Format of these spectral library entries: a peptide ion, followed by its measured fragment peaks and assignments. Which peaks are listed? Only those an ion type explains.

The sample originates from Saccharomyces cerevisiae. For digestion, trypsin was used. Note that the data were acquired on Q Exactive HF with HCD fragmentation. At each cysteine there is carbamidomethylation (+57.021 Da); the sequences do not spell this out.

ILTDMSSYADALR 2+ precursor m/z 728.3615
x=136.076 y=5805 <immonium Y>
x=175.119 y=2734 <y1>
x=199.181 y=9999 <a2>
x=227.175 y=5917 <b2>
x=300.154 y=1991 <internal DAL>
x=359.240 y=2790 <y3>
x=708.369 y=1372 <y6>
x=795.398 y=2585 <y7>
x=882.433 y=5405 <y8>
x=1013.473 y=2954 <y9>
x=1128.499 y=2392 <y10>
x=1229.548 y=6240 <y11>
Certainty: 0.99

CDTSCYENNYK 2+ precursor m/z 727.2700
x=129.102 y=2439 <y1-H2O>
x=130.086 y=1468 <y1-NH3>
x=133.043 y=7006 <a1>
x=136.076 y=2915 <immonium Y>
x=147.113 y=2724 <y1>
x=171.077 y=904 <internal TS-H2O>
x=189.087 y=729 <internal TS>
x=217.082 y=967 <internal DT>
x=229.094 y=761 <internal NN>
x=248.070 y=3076 <a2>
x=258.055 y=757 <b2-H2O>
x=276.065 y=9999 <b2>
x=310.176 y=2834 <y2>
x=359.102 y=1985 <b3-H2O>
x=377.112 y=5595 <b3>
x=424.219 y=3115 <y3>
x=446.134 y=1621 <b4-H2O>
x=521.241 y=1203 <y4-NH3>
x=538.263 y=3369 <y4>
x=649.296 y=711 <y5-H2O>
x=650.284 y=755 <y5-NH3>
x=667.306 y=2912 <y5>
x=830.368 y=3942 <y6>
x=973.373 y=848 <y7-NH3>
x=990.401 y=3198 <y7>
x=1077.432 y=3728 <y8>
x=1178.479 y=2727 <y9>
Certainty: 0.99